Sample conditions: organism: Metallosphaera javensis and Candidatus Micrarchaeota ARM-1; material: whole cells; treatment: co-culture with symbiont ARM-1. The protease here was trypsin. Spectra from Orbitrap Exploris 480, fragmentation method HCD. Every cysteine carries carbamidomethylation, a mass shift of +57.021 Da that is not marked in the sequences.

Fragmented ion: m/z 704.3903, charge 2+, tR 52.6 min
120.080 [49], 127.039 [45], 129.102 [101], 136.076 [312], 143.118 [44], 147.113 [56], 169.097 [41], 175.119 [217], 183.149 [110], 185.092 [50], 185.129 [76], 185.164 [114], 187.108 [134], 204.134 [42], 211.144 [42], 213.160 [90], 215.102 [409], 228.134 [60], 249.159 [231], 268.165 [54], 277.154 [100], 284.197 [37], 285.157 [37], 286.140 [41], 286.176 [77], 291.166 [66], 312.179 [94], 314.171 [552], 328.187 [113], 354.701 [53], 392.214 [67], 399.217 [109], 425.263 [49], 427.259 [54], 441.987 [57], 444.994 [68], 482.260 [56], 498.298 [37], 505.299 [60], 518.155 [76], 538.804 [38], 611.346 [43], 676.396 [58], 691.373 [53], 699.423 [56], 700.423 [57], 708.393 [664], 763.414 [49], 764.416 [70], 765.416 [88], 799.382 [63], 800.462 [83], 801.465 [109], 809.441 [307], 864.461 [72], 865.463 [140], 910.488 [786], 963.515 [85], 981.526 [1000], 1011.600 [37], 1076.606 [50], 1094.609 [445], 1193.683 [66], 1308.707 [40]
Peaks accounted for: 175.119: y1 +R, 312.179: y2 +H, 425.263: y3 +L, 611.346: y4 +W, 708.393: y5 +P, 809.441: y6 +T, 910.488: y7 +T, 981.526: y8 +A, 1094.609: y9 +L, 1193.683: y10 +V, 1308.707: y11 +D, 215.102: b2 +VD, 314.171: b3 +V, 427.259: b4 +L, 498.298: b5 +A, 691.373: y5-NH3, 963.515: y8-H2O, 482.260: y8-H2O++, 1076.606: y9-H2O, 538.804: y9-H2O++, 187.108: a2, 286.176: a3, 185.129: internal LA, 185.164: internal VL-CO, 213.160: internal VL, 284.197: internal VLA, 328.187: internal DVL
ID: VDVLATTPWLHR (prob. 99%)
Modifications: none
Chemical formula: C65H102N18O17
Theoretical neutral mass: 1406.7670 Da
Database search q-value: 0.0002
Order not shown by the fragments: none